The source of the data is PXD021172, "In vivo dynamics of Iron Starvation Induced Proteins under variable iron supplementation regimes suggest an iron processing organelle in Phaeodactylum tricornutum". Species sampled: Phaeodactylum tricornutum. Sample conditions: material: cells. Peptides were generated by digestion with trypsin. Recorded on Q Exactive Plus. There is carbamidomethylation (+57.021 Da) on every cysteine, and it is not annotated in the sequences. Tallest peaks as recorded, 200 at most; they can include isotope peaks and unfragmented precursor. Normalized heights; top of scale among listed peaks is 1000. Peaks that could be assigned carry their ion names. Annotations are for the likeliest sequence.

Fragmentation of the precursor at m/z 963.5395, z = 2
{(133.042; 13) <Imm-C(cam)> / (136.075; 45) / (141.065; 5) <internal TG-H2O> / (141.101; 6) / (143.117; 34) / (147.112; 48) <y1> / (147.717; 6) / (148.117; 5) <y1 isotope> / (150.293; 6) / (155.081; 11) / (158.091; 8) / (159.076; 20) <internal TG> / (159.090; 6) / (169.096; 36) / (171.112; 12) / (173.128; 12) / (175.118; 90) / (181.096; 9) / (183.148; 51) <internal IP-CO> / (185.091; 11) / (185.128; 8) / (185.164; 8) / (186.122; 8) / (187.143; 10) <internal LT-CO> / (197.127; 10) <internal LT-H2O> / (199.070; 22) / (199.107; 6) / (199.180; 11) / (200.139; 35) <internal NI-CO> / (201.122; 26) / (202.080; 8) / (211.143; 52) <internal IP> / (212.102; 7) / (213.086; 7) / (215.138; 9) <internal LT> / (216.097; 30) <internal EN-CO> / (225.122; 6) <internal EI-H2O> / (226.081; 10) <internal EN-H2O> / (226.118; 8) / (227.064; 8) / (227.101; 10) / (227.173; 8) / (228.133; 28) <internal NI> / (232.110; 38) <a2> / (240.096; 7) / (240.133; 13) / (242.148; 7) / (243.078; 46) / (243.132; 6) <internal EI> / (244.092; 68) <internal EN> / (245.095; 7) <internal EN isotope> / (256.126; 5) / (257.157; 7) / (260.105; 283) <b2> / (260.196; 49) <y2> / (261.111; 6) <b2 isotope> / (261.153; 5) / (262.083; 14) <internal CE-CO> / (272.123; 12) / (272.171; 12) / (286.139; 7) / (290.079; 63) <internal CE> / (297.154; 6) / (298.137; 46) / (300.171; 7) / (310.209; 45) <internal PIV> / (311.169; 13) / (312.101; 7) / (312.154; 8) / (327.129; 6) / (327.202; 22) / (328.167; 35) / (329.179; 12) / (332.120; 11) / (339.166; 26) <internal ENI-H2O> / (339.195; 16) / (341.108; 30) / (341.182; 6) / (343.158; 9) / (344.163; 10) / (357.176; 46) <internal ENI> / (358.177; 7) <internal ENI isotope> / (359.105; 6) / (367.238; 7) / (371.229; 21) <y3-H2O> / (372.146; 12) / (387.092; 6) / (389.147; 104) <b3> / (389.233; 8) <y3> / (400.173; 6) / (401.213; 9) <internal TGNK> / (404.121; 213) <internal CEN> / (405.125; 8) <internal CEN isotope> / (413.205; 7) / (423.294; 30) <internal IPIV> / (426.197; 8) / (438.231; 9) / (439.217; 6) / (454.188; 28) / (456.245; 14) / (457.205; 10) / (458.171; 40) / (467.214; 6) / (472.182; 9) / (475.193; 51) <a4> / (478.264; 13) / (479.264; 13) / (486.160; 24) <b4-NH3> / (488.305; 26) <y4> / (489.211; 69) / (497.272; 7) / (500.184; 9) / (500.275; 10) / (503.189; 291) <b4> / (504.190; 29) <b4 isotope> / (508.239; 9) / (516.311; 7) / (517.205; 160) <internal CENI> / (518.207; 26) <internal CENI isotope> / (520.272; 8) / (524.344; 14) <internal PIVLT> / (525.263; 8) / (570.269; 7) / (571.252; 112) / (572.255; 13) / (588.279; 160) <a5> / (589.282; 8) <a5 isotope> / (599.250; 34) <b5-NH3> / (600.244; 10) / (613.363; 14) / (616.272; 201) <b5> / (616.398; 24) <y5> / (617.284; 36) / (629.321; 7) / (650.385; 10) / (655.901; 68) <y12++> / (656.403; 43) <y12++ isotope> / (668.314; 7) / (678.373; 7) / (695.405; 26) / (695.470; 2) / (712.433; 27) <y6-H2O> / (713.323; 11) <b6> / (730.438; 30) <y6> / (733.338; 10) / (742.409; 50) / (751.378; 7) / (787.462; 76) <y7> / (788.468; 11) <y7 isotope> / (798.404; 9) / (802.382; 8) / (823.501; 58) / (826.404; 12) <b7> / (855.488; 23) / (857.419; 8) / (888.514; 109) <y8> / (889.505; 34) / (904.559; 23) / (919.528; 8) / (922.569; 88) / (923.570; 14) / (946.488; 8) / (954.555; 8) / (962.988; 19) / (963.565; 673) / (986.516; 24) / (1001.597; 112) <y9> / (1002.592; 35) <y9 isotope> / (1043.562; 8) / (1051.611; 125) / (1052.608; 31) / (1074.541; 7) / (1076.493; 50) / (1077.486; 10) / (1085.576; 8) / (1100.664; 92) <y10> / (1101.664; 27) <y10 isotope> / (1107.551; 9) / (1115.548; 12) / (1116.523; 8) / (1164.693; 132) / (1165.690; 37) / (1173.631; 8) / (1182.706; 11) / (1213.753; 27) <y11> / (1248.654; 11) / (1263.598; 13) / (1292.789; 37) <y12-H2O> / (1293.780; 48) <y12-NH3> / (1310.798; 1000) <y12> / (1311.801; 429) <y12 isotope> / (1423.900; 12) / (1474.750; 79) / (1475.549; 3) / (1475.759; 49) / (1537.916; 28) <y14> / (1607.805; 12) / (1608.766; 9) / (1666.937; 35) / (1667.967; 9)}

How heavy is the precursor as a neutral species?
1925.064 Da, obtained as 2 × (m/z − 1.00728).

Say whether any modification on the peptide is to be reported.
No, none.

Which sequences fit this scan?
VCENIPIVLTGNKVEIK, probability 99%

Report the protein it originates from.
GTP-binding nuclear protein (PTTT1_LOCUS23564, A0A8J9X2M1), residues 99 to 115.

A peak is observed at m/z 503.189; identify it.
Assignment for m/z 503.189: b4, i.e. the first 4 residues (VCEN), charge 1+.

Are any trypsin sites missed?
1, namely after K13.

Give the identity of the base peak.
m/z 1310.798 is assigned as y12, that is, the last 12 residues (PIVLTGNKVEIK), charge 1+.